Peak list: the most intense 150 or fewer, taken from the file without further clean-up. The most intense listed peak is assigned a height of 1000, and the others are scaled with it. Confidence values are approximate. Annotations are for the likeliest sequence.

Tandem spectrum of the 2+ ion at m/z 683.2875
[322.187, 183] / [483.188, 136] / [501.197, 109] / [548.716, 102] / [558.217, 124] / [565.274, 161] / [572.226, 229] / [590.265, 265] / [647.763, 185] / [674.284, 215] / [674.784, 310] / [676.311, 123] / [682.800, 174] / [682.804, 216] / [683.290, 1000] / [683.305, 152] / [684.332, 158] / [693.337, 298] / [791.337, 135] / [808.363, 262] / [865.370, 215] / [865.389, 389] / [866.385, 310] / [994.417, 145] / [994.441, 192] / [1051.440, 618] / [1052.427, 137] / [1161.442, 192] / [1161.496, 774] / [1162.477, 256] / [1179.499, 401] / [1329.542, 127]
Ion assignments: y2 322.187 | b5-H2O 483.188 | b5 501.197 | b6 558.217 | y4 565.274 | y10++ 590.265 | y11++ 647.763 | parent-H2O++ 674.284 | parent-NH3++ 674.784 | y5-NH3 676.311 | parent++ 683.290 | y5 693.337 | y6-NH3 791.337 | y6 808.363 | y7 865.389 | y7 isotope 866.385 | y8 994.417 | y9 1051.440 | y10-H2O 1161.496 | y10-NH3 1162.477 | y10 1179.499
Likeliest peptide: ADQGEGDQNEFR
Estimated probability: 99%
Elemental formula: C54H80N18O24 | Calculated monoisotopic mass: 1364.5593 Da | Intensity explained: 77% | Bonds covered: 9 of 11 | Order not fixed by the main ion series: N9-E10, F11-R12

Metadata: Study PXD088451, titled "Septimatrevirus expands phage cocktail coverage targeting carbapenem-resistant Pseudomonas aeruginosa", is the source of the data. Protein cleavage by trypsin. What were the spectra measured on? timsTOF HT.